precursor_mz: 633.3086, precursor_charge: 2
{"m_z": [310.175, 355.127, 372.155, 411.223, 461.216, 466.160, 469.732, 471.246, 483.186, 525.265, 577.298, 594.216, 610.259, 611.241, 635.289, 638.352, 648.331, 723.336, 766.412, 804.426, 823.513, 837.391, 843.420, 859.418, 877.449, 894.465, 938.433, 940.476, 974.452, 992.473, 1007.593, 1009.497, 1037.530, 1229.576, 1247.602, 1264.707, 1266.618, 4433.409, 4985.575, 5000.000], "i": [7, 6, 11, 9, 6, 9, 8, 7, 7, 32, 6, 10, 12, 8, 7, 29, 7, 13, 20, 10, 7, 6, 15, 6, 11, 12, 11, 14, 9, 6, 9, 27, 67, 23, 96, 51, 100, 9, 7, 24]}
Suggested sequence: QQDQQLNTYK
Estimated probability: 99%
Mods: none
Error: -1.7 ppm
Bonds covered: 7 of 9
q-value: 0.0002
Neutral mass: 1264.603 Da
Annotated peaks:
310.175 y2
355.127 b3-NH3
372.155 b3
411.223 y3
483.186 b4-NH3
525.265 y4
610.259 b5-H2O
611.241 b5-NH3
638.352 y5
723.336 b6-H2O
766.412 y6
837.391 b7-H2O
877.449 y7-NH3
894.465 y7
938.433 b8-H2O
992.473 y8-NH3
1009.497 y8

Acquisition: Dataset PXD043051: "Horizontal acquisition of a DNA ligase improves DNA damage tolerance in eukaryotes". organism=Adineta vaga. Experimental condition: material: whole animal soluble protein extract. Proteolytic enzyme: trypsin. The instrument used was timsTOF Pro.